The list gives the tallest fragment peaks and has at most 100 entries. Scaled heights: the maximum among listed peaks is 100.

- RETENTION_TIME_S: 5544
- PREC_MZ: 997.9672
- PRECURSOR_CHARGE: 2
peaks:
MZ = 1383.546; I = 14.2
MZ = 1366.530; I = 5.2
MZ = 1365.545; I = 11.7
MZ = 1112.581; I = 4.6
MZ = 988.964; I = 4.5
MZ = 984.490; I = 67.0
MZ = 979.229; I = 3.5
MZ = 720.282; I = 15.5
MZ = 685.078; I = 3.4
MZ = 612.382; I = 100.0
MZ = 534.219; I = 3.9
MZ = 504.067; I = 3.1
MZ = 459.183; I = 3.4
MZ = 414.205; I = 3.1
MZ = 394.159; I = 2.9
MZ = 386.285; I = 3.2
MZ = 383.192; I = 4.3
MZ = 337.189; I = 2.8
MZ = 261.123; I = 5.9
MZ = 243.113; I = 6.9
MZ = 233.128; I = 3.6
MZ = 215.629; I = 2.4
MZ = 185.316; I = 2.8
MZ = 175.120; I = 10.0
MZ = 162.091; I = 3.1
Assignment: (+42.01)-FATDGEGYKPC(+57.02)DPQVIR, 0.40
Observed mass: 1993.920 Da
Fragment ions: 162.091: a1, 175.120: y1, 233.128: a2, 243.113: b2-H2O, 261.123: b2, 459.183: b4-H2O, 534.219: b5, 612.382: y5, 720.282: b7, 984.490: y8, 988.964: p-H2O²⁺, 1112.581: y9, 1365.545: b12-H2O, 1366.530: b12-NH3, 1383.546: b12

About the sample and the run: Biological source: Mus musculus. Experimental condition: material: whole brain lysate immunoprecipitate; treatment: control IgG IP; extract: gel plug in-gel tryptic digest. Protease for the digest: trypsin. Spectra were acquired by HCD fragmentation; the instrument was Q Exactive Plus.